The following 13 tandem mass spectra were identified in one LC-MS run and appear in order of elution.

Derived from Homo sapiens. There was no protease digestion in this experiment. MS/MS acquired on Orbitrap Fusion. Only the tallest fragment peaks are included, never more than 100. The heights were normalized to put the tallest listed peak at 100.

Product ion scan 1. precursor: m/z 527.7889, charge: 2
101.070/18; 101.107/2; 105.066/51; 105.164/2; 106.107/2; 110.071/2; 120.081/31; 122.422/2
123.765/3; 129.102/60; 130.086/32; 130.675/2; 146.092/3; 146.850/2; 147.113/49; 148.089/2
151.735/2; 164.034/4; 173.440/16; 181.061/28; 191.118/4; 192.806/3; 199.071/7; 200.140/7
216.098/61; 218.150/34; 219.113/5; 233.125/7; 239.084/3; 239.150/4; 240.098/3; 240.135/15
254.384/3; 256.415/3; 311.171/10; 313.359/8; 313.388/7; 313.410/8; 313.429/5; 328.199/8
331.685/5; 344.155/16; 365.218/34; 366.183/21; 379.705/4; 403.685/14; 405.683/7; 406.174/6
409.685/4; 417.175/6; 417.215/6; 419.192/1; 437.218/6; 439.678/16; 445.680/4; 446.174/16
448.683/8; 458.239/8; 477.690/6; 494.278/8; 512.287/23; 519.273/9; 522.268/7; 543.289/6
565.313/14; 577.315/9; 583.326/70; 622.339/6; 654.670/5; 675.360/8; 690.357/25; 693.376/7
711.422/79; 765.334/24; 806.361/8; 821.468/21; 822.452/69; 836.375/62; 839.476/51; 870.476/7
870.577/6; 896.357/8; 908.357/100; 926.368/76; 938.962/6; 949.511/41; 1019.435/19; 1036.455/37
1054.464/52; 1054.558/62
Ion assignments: y1+ +K 147.113; y2+ +A 218.150; y3+ +F 365.218; y4+ +F 512.287; y5+ +A 583.326; y6+ +K 711.422; y7+ +Q 839.476; b2+ +SQ 216.098; b3+ +Q 344.155; b5+ +KA 543.289; b6+ +F 690.357; y1-H2O+ 129.102; y1-NH3+ 130.086; y2-H2O+ 200.140; y4-H2O+ 494.278; y7-NH3+ 822.452; b2-NH3+ 199.071; prec-NH3++ 519.273; internal QKA 328.199; internal AFF 366.183; internal AFFA 437.218; immonium Q 101.070; immonium K 101.107; immonium F 120.081
What it could be:
1) SQQKAFFAK - 99%
Precursor error: +2.4 ppm
Bond coverage: 7 of 8
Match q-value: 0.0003
From protein: T-complex protein 1 subunit eta (CCT7, Q99832)
Residues: 169-177
Species: Homo sapiens
Order not shown by the fragments: S1-Q2

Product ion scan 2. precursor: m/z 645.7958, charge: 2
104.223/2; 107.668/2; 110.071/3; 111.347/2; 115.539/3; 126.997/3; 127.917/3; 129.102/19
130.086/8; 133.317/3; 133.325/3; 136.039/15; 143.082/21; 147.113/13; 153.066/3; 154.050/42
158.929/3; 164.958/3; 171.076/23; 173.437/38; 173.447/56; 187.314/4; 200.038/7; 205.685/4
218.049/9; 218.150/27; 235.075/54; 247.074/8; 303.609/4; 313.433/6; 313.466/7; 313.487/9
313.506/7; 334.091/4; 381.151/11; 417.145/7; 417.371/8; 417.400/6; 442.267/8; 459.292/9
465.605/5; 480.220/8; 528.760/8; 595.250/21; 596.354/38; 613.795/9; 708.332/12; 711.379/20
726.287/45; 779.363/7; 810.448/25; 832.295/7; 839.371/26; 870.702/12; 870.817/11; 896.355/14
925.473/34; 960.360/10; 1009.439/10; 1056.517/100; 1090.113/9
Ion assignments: y1+ +K 147.113; y2+ +A 218.150; y4+ +QI 459.292; y5+ +H 596.354; y6+ +D 711.379; y7+ +V 810.448; y8+ +D 925.473; y9+ +M 1056.517; y9++ 528.760; b2+ +SM[Oxidation] 235.075; b7+ 832.295; b8+ +Q 960.360; y1-H2O+ 129.102; y1-NH3+ 130.086; y4-NH3+ 442.267; b2-CH4SO+ 171.076; b4-CH4SO+ 417.145; b8-CH4SO+ 896.355; b9-CH4SO+ 1009.439; prec-CH4SO++ 613.795; internal MD 247.074; internal DHQ 381.151; internal VDHQ 480.220; immonium H 110.071
What it could be:
1) SM[Oxidation]MDVDHQIAK - 99%
Precursor error: +2.0 ppm
Bond coverage: 9 of 10
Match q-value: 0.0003
From protein: T-complex protein 1 subunit epsilon (CCT5, P48643)
Residues: 79-89
Species: Homo sapiens
Order not shown by the fragments: S1-M2

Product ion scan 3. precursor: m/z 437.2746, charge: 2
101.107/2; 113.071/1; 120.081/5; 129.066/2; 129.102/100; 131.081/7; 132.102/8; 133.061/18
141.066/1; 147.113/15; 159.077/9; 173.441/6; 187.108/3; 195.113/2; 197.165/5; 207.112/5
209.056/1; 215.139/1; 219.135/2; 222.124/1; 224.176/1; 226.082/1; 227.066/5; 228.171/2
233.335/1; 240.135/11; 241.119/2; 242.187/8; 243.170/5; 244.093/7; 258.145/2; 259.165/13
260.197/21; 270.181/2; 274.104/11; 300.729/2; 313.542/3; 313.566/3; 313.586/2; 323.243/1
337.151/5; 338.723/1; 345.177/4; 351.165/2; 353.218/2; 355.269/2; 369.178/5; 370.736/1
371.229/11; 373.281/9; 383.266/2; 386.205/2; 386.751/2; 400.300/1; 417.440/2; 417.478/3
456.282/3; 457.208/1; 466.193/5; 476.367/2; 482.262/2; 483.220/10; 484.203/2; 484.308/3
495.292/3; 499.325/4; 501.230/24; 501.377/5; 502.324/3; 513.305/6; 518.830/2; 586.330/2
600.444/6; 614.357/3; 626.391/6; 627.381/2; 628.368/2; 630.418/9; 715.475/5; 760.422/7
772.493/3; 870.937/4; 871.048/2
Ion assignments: y1+ +K 147.113; y2+ +L 260.197; y3+ +L 373.281; y4+ +K 501.377; y5+ +V 600.444; y5++ 300.729; y6+ +D 715.475; y7+ +G 772.493; y7++ 386.751; b2+ +TG 159.077; b3+ +D 274.104; b6+ +VKL 614.357; y1-H2O+ 129.102; y2-H2O+ 242.187; y2-NH3+ 243.170; y3-H2O+ 355.269; b2-H2O+ 141.066; a2+ 131.081; internal DVKL 456.282; immonium K 101.107
What it could be:
1) TGDVKLLK - 99%
Precursor error: +1.7 ppm
Bond coverage: 7 of 7
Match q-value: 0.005
From protein: Ran-specific GTPase-activating protein (RANBP1, P43487)
Residues: 72-79
Species: Homo sapiens
Order not shown by the fragments: none

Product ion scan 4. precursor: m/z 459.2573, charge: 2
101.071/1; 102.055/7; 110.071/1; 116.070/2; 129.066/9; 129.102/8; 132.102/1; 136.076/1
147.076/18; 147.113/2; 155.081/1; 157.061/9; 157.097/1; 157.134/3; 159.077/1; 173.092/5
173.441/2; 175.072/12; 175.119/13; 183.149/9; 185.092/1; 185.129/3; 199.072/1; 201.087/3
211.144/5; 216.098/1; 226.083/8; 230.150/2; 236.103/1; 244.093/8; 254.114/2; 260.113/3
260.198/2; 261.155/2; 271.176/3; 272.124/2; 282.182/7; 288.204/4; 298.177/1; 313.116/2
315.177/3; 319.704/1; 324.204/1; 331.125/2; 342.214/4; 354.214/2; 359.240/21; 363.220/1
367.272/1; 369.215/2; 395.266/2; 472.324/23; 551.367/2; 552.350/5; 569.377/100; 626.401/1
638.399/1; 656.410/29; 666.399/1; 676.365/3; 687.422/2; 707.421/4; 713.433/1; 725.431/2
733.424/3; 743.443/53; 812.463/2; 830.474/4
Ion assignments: y1+ +R 175.119; y2+ +L 288.204; y3+ +A 359.240; y4+ +I 472.324; y5+ +P 569.377; y6+ +S 656.410; y7+ +S 743.443; y8+ +S 830.474; b2+ +SS 175.072; y2-NH3+ 271.176; y3-NH3+ 342.214; y5-NH3+ 552.350; y6-H2O+ 638.399; y6-H2O++ 319.704; y7-H2O+ 725.431; y7-H2O++ 363.220; y8-H2O+ 812.463; b2-H2O+ 157.061; b3-H2O+ 244.093; b4-H2O+ 331.125; a2+ 147.076; internal SP-CO 157.097; internal IA-CO 157.134; internal PI-CO 183.149; internal SP 185.092; internal IA 185.129; internal PI 211.144; internal SSP-H2O 254.114; internal SSP 272.124; internal PIA 282.182; internal SPI 298.177; internal SPIA 369.215; internal PIAL 395.266
What it could be:
1) SSSSPIALR - 99%
Precursor error: +2.5 ppm
Bond coverage: 8 of 8
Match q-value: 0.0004
From protein: SCL-interrupting locus protein (STIL, Q15468)
Residues: 658-666
Species: Homo sapiens
Order not shown by the fragments: none

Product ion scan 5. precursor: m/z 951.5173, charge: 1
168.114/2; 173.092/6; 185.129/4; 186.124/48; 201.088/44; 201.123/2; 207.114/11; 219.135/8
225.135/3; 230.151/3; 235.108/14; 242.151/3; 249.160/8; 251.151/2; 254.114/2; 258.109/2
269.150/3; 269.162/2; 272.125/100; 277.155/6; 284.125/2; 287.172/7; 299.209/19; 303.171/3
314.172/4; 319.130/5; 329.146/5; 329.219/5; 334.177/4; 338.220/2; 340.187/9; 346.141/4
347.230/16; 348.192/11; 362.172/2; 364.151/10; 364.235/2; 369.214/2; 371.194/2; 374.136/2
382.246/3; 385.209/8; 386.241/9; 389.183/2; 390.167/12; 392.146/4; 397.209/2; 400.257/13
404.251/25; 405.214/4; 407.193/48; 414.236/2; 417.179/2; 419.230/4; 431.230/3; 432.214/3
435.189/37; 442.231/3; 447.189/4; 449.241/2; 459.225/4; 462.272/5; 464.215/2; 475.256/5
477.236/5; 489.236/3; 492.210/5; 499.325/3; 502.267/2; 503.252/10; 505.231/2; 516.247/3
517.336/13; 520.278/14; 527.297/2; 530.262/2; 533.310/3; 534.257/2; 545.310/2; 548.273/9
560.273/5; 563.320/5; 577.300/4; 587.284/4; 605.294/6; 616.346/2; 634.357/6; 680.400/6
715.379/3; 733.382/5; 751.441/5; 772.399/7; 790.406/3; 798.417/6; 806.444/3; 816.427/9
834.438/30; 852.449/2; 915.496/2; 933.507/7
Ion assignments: y2+ +TV 219.135; y3+ +K 347.230; y4+ +G 404.251; y5+ +L 517.336; y6+ +Y 680.400; y7+ +A 751.441; b2+ +AE 201.088; b3+ +A 272.125; b4+ +Y 435.189; b5+ +L 548.273; b6+ +G 605.294; b8+ +KT 834.438; y2-H2O+ 201.123; y3-H2O+ 329.219; y4-H2O+ 386.241; y5-H2O+ 499.325; b4-H2O+ 417.179; b5-H2O+ 530.262; b6-H2O+ 587.284; b7-H2O+ 715.379; b8-H2O+ 816.427; a2+ 173.092; a4+ 407.193; a5+ 520.278; a6+ 577.300; a8+ 806.444; prec-H2O+ 933.507; internal GK 186.124; internal AY-CO 207.114; internal KT 230.151; internal AY 235.108; internal YL-CO 249.160; internal GKT-H2O 269.162; internal YL 277.155; internal GKT 287.172; internal LGK 299.209; internal YLG 334.177; internal EAY-H2O 346.141; internal AYL 348.192; internal EAY 364.151; internal LGKT 400.257; internal AYLG 405.214; internal YLGK 462.272; internal EAYL 477.236
What it could be:
1) AEAYLGKTV - 99%
Precursor error: +2.9 ppm
Bond coverage: 7 of 8
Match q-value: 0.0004
From protein: Heat shock cognate 71 kDa protein (HSPA8, P11142)
Residues: 131-139
Species: Homo sapiens
Order not shown by the fragments: A1-E2

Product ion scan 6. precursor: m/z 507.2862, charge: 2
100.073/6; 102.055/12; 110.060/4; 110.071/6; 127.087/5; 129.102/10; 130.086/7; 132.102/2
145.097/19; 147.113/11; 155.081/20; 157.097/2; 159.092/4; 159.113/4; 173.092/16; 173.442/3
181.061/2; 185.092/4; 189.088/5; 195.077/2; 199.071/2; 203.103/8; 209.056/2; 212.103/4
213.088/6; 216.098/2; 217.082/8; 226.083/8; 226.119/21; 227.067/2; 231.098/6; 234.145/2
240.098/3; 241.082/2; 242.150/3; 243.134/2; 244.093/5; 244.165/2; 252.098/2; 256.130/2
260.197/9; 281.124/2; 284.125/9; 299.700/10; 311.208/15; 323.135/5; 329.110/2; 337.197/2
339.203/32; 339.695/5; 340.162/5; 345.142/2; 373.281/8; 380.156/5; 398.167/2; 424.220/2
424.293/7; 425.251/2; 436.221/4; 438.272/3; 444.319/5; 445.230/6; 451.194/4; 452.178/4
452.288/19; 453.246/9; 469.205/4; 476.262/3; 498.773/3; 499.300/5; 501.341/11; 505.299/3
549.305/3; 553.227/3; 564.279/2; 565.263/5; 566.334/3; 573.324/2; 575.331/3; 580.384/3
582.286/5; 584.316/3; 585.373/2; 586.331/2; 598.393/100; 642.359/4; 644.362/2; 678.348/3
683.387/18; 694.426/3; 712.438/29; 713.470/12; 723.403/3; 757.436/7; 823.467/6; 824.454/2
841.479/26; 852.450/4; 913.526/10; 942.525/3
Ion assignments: y1+ +K 147.113; y2+ +I 260.197; y3+ +L 373.281; y4+ +A 444.319; y5+ +G 501.341; y6+ +P 598.393; y6++ 299.700; y7+ +N 712.438; y8+ +E 841.479; y9+ +T 942.525; b2+ +AT 173.092; y1-H2O+ 129.102; y1-NH3+ 130.086; y8-H2O+ 823.467; y8-NH3+ 824.454; b2-H2O+ 155.081; b3-H2O+ 284.125; b4-H2O+ 398.167; b6-NH3+ 553.227; a2+ 145.097; prec-NH3++ 498.773; internal TE-CO 203.103; internal NP 212.103; internal TE-H2O 213.088; internal EN-CO 216.098; internal EN-H2O 226.083; internal PGA 226.119; internal TE 231.098; internal GAL 242.150; internal EN 244.093; internal PGAL 339.203; internal NPGA 340.162; internal TEN 345.142; internal PGALI 452.288; immonium E 102.055
What it could be:
1) ATENPGALIK - 99%
Precursor error: +2.5 ppm
Bond coverage: 9 of 9
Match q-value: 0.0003
From protein: Ribulose-phosphate 3-epimerase (RPE, Q96AT9)
Residues: 97-106
Species: Homo sapiens
Order not shown by the fragments: none

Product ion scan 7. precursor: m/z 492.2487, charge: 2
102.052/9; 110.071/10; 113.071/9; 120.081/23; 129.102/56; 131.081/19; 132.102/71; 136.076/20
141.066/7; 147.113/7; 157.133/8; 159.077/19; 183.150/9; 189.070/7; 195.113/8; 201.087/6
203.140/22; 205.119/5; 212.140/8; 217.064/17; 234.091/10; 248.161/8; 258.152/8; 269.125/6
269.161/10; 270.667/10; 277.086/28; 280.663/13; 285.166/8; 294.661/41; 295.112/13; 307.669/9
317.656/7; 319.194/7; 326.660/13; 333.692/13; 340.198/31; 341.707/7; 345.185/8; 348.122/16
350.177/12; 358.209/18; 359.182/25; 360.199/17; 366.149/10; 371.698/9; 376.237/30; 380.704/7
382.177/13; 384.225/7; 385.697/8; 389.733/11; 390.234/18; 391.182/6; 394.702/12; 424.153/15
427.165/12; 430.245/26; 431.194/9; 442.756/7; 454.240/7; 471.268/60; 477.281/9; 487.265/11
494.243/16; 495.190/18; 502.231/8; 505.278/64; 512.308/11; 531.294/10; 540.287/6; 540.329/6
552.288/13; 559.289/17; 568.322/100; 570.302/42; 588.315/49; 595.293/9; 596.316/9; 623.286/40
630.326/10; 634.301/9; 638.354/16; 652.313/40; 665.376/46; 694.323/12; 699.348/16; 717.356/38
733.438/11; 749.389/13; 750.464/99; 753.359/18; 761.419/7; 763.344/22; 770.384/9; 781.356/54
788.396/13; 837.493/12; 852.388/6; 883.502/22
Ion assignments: y1+ +L 132.102; y2+ +A 203.140; b2+ +GT 159.077; b4+ +KA 358.209; b5+ +F 505.278; b6+ +M[Oxidation] 652.313; b6++ 326.660; b7+ +E 781.356; b7++ 391.182; b8+ +A 852.388; y7-CH4SO+ 761.419; b2-H2O+ 141.066; b3-H2O+ 269.161; b4-H2O+ 340.198; b5-H2O+ 487.265; b6-CH4SO+ 588.315; b6-H2O+ 634.301; b6-H2O++ 317.656; b7-CH4SO+ 717.356; b7-H2O+ 763.344; b7-H2O++ 382.177; b8-CH4SO+ 788.396; a2+ 131.081; a5+ 477.281; a7+ 753.359; internal M[Oxidation]EA 348.122; internal AFM[Oxidation] 366.149; internal FM[Oxidation]E 424.153; internal KAFM[Oxidation] 494.243; internal AFM[Oxidation]E 495.190; immonium F 120.081
What it could be:
1) GTKAFM[Oxidation]EAL - 99%
Precursor error: +3.5 ppm
Bond coverage: 6 of 8
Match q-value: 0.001
Order not shown by the fragments: G1-T2, K3-A4

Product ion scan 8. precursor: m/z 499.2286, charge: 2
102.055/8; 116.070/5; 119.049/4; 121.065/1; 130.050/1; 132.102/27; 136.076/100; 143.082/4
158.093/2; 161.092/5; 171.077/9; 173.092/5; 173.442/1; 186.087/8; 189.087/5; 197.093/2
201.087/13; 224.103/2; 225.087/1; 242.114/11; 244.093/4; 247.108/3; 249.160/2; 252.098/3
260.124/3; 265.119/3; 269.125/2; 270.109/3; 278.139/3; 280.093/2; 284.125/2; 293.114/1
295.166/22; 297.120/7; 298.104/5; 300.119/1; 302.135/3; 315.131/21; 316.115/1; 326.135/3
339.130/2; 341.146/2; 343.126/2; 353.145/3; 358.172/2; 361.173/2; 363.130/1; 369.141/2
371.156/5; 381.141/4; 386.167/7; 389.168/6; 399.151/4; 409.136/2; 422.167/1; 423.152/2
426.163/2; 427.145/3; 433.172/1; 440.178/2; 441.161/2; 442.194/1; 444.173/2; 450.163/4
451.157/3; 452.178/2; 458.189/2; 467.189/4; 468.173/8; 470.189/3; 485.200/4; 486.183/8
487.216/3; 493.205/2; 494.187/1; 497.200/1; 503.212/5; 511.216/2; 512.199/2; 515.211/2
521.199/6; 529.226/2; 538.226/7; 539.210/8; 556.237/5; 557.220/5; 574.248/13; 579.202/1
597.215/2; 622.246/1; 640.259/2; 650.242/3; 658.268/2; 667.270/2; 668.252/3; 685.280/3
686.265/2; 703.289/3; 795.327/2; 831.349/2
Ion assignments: y1+ +L 132.102; y2+ +Y 295.166; b2+ +ST 189.087; b3+ +A 260.124; b4+ +E 389.168; b5+ +N 503.212; b6+ +A 574.248; b7+ +E 703.289; b2-H2O+ 171.077; b3-H2O+ 242.114; b4-H2O+ 371.156; b5-H2O+ 485.200; b5-NH3+ 486.183; b6-H2O+ 556.237; b6-NH3+ 557.220; b7-H2O+ 685.280; b7-NH3+ 686.265; a2+ 161.092; a4+ 361.173; internal NA-CO 158.093; internal TA 173.092; internal NA 186.087; internal AE 201.087; internal EN 244.093; internal EY-CO 265.119; internal TAE-H2O 284.125; internal EY 293.114; internal AEN-H2O 297.120; internal TAE 302.135; internal AEN 315.131; internal AENA 386.167; internal ENAE 444.173; immonium E 102.055; immonium Y 136.076
What it could be:
1) STAENAEYL - 99%
Precursor error: +2.6 ppm
Bond coverage: 7 of 8
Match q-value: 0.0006
From protein: Epidermal growth factor receptor (EGFR, P00533)
Residues: 1190-1198
Species: Homo sapiens
Order not shown by the fragments: S1-T2

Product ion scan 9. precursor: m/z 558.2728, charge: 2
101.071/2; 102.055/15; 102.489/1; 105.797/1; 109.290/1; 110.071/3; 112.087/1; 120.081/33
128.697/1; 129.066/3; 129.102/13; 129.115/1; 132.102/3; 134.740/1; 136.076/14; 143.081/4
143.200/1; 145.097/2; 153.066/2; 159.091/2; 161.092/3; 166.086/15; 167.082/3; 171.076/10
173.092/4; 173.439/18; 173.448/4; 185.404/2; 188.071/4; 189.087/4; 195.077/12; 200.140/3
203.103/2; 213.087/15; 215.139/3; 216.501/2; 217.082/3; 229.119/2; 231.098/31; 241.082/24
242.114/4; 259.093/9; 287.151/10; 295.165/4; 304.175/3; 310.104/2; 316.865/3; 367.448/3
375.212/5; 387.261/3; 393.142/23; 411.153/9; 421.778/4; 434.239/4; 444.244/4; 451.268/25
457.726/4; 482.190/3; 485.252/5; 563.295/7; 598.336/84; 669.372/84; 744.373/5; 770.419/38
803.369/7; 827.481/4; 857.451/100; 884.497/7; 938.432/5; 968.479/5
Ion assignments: y1+ +L 132.102; y2+ +Y 295.165; y3+ +R 451.268; y4+ +F 598.336; y5+ +A 669.372; y6+ +T 770.419; y7+ +S 857.451; b2+ +EE 259.093; y3-NH3+ 434.239; y8-H2O+ 968.479; b2-H2O+ 241.082; b7-H2O+ 803.369; a1+ 102.055; a2+ 231.098; internal TA-CO 145.097; internal ST-CO 161.092; internal ST-H2O 171.076; internal TA 173.092; internal ST 189.087; internal ES 217.082; internal FR 304.175; internal AFR 375.212; immonium R-NH3 112.087; immonium F 120.081; immonium R 129.115; immonium Y 136.076
What it could be:
1) EESTAFRYL - 99%
Precursor error: +1.4 ppm
Bond coverage: 7 of 8
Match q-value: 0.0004
From protein: Cell division cycle protein 23 homolog (CDC23, Q9UJX2)
Residues: 508-516
Species: Homo sapiens
Order not shown by the fragments: none

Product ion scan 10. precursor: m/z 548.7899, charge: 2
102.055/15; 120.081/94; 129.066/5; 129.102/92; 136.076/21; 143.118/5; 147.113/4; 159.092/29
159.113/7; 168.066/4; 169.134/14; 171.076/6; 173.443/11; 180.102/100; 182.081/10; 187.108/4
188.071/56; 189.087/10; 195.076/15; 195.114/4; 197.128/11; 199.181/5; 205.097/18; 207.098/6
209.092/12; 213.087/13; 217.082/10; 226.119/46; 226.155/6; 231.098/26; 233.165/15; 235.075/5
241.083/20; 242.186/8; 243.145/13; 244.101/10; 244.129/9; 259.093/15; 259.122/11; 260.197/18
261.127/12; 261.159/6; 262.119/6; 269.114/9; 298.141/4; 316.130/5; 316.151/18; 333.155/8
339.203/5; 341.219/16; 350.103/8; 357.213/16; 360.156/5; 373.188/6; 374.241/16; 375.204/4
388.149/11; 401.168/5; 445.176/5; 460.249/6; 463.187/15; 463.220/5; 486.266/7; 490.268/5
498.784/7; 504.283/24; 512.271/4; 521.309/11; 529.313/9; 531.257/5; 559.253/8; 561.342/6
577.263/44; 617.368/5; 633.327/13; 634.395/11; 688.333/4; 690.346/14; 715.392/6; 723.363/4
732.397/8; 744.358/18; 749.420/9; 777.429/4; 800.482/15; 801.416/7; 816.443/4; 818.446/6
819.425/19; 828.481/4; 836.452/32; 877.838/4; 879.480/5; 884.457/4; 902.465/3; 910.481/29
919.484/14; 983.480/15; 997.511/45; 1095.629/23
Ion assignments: y2+ +KL 260.197; y3+ +N 374.241; y4+ +F 521.309; y4++ 261.159; y5+ +L 634.395; y6+ +D 749.420; y7+ +S 836.452; y8+ +M[Oxidation] 983.480; b2+ +LM[Oxidation] 261.127; b4+ +SD 463.187; y2-H2O+ 242.186; y3-NH3+ 357.213; y4-NH3+ 504.283; y5-NH3+ 617.368; y6-NH3+ 732.397; y7-H2O+ 818.446; y7-NH3+ 819.425; y8-CH4SO+ 919.484; b2-CH4SO+ 197.128; b4-H2O+ 445.176; b5-CH4SO+ 512.271; internal SDL-H2O 298.141; internal SDL 316.151; internal M[Oxidation]SD 350.103; internal LFN 375.204; internal SDLF 463.220; immonium F 120.081
What it could be:
1) LM[Oxidation]SDLFNKL - 99%
Precursor error: +1.7 ppm
Bond coverage: 7 of 8
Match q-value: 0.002
Order not shown by the fragments: K8-L9

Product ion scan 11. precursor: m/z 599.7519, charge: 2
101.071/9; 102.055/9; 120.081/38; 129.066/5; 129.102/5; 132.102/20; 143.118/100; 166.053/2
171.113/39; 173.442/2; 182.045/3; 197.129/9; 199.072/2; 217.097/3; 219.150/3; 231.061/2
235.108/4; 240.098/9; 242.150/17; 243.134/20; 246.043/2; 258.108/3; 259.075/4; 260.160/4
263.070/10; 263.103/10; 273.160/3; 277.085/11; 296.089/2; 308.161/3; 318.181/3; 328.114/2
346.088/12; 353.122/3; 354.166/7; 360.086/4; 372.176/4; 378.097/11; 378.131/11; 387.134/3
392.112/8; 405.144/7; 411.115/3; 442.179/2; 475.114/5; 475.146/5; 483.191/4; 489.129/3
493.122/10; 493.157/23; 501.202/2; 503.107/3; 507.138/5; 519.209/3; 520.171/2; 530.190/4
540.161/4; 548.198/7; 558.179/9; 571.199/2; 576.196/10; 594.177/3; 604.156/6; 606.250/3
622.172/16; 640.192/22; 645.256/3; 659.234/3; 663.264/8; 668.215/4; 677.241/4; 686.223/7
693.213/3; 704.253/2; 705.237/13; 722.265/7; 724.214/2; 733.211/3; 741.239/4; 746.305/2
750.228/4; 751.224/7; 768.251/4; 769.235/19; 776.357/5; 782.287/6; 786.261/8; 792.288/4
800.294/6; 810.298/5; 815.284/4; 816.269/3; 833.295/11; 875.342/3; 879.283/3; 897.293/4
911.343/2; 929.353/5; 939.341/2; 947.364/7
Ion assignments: y1+ +L 132.102; y2+ +Q 260.160; b2+ +AV 171.113; b3+ +F 318.181; b6+ +DDD 663.264; b7+ +M[Oxidation] 810.298; b8+ +E 939.341; y2-H2O+ 242.150; y2-NH3+ 243.134; y3-NH3+ 372.176; y4-NH3+ 519.209; b6-H2O+ 645.256; b7-CH4SO+ 746.305; b7-H2O+ 792.288; b8-CH4SO+ 875.342; a2+ 143.118; a8+ 911.343; internal DDD 346.088; internal DDM[Oxidation] 378.097; internal FDD 378.131; internal M[Oxidation]EQ-H2O 387.134; internal DM[Oxidation]E 392.112; internal M[Oxidation]EQ 405.144; internal DDDM[Oxidation] 493.122; internal FDDD 493.157; internal DDM[Oxidation]E 507.138; internal DM[Oxidation]EQ 520.171; immonium Q 101.071; immonium E 102.055; immonium F 120.081
What it could be:
1) AVFDDDM[Oxidation]EQL - 99%
Precursor error: +2.7 ppm
Bond coverage: 6 of 9
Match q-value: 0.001
From protein: CLIP-associating protein 1 (CLASP1, Q7Z460)
Residues: 1284-1293
Species: Homo sapiens
Order not shown by the fragments: A1-V2

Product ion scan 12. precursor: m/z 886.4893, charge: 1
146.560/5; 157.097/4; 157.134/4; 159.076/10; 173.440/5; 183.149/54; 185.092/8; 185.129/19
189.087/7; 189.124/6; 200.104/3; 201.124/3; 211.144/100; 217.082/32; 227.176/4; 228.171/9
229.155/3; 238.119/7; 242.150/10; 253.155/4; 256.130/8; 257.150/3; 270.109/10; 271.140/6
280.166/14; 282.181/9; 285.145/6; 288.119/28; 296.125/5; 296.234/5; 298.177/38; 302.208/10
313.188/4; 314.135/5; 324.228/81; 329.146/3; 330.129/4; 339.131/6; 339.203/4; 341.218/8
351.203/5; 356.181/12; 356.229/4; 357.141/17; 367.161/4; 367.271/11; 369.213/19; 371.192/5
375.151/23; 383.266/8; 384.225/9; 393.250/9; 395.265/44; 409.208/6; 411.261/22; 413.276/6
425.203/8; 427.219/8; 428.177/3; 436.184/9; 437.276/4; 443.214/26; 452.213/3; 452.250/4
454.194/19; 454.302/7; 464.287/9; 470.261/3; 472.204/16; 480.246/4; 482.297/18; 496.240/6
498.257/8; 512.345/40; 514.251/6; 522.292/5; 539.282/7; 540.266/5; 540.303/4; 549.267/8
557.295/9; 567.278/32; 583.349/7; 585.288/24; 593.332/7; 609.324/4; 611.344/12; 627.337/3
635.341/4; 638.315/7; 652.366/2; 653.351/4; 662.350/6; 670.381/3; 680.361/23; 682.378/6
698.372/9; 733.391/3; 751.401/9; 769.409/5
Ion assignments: y2+ +AV 189.124; y3+ +L 302.208; y5+ +PL 512.345; b2+ +SE 217.082; b3+ +A 288.119; b4+ +S 375.151; b5+ +P 472.204; b6+ +L 585.288; b7+ +L 698.372; b8+ +A 769.409; b4-H2O+ 357.141; b5-H2O+ 454.194; b6-H2O+ 567.278; b7-H2O+ 680.361; b8-H2O+ 751.401; a2+ 189.087; a6+ 557.295; a7+ 670.381; internal ASP-H2O 238.119; internal ASP 256.130; internal SPL-H2O 280.166; internal SPL 298.177; internal PLL 324.228; internal ASPL 369.213; internal PLLA 395.265; internal SPLL 411.261
What it could be:
1) SEASPLLAV - 99%
Precursor error: +1.4 ppm
Bond coverage: 7 of 8
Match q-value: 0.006
From protein: Alsin (ALS2, Q96Q42)
Residues: 142-150
Species: Homo sapiens
Order not shown by the fragments: S1-E2

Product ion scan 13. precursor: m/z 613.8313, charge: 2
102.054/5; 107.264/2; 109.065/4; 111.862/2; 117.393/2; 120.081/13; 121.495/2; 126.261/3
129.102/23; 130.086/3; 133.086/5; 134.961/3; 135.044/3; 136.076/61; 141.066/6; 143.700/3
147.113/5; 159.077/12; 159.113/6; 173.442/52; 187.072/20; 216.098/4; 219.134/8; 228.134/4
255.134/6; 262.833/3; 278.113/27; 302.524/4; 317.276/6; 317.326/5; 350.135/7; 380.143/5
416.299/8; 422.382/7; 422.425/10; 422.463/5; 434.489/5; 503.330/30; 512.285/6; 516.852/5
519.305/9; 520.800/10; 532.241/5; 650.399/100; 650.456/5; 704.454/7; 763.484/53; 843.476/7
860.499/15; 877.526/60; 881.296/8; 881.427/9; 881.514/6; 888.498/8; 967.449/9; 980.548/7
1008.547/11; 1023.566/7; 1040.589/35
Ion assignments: y3+ +RKI 416.299; y4+ +S 503.330; y5+ +F 650.399; y6+ +L 763.484; y7+ +N 877.526; y8+ +Y 1040.589; y8++ 520.800; b2+ +GE 187.072; b3+ +Y 350.135; y7-NH3+ 860.499; y8-NH3+ 1023.566; y8-NH3++ 512.285; a2+ 159.077; internal NL 228.134; internal YN 278.113; internal FSRK 519.305; immonium E 102.054; immonium F 120.081; immonium Y 136.076
What it could be:
1) GEYNLFSRKI - 99%
Precursor error: +2.1 ppm
Bond coverage: 6 of 9
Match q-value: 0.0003
From protein: Protein TASOR (TASOR, Q9UK61)
Residues: 1023-1032
Species: Homo sapiens
Order not shown by the fragments: G1-E2, R8-I10